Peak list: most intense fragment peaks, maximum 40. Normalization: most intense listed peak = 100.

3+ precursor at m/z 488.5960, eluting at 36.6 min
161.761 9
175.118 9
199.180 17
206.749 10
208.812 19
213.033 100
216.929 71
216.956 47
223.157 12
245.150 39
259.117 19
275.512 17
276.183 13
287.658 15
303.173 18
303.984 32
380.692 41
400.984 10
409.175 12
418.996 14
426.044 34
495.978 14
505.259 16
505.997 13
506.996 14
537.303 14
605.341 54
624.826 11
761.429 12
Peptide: HIVSHEGVPGLYR
Match probability: 90%
Modifications: none | Calculated mass: 1462.7681 Da | Error: -1.3 ppm | Intensity explained: 25% | Source protein: Calcium-binding mitochondrial carrier protein SCaMC-3b (slc25a23b, Q5PNM8) | Precursor neutral mass: 1462.766 Da | Order not fixed by the main ion series: H1-H5, P9-Y12
Matched peaks: {"y1": 175.118, "y5": 605.341, "y5^2+": 303.173, "y7": 761.429, "b5^2+": 287.658, "b7^2+": 380.692, "y9-18^2+": 505.259, "a2": 223.157}

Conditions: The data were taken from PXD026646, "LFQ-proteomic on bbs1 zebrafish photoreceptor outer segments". Source organism: Danio rerio. The sample: material: photoreceptor outer segments (retina); genotype: wild type sibling; time: adult, 5 months; extract: sucrose gradient enriched outer segments. Digestion of the proteins employed trypsin. For these measurements the instrument was Q Exactive HF and fragmentation was done by HCD.